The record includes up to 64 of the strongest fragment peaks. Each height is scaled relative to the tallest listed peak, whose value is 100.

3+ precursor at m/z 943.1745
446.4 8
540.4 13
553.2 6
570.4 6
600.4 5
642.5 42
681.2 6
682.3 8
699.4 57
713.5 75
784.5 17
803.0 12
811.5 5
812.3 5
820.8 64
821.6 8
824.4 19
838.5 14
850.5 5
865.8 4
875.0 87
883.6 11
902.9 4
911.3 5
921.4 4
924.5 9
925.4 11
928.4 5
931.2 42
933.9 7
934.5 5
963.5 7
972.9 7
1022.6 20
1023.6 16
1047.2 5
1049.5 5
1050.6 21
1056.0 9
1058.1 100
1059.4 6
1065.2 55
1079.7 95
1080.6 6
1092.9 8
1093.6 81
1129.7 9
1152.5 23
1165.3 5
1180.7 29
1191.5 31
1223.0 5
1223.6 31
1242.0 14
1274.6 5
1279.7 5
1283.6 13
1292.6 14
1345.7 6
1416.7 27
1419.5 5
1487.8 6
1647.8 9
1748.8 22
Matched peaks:
y4	446.4
y11^2+	540.4
b5	570.4
y6	642.5
b6-17	682.3
b6	699.4
y7	713.5
y8	784.5
y16^2+	803.0
b15^2+	824.4
y17^2+	838.5
b16^2+	875.0
y9	883.6
b8	924.5
b18^2+	972.9
b19^2+	1022.6
y21-18^2+	1056.0
b20^2+	1058.1
y21^2+	1065.2
y11	1079.7
y11 iso1	1080.6
b21^2+	1093.6
y22^2+	1129.7
b10	1152.5
y23^2+	1165.3
y12	1180.7
b23^2+	1191.5
b11	1223.6
b24^2+	1242.0
y13	1279.7
b25^2+ or a12	1292.6
b15	1647.8
b16	1748.8
Rank 1: QQELAEPQVEAPVEVTPVVAAPVTTPK, 99%
PTMs: none; Chemical formula: C126H207N31O42; Precursor error: +0.1 ppm; Intensity explained: 74%; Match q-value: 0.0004; Observed mass: 2826.502 Da

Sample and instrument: This sample is of Bacteroides thetaiotaomicron origin. The sample: strain: 3731. Protease for the digest: trypsin. Tandem mass spectra were obtained on LTQ Orbitrap Classic by means of CID fragmentation. Fragment tolerance: 0.5 m/z.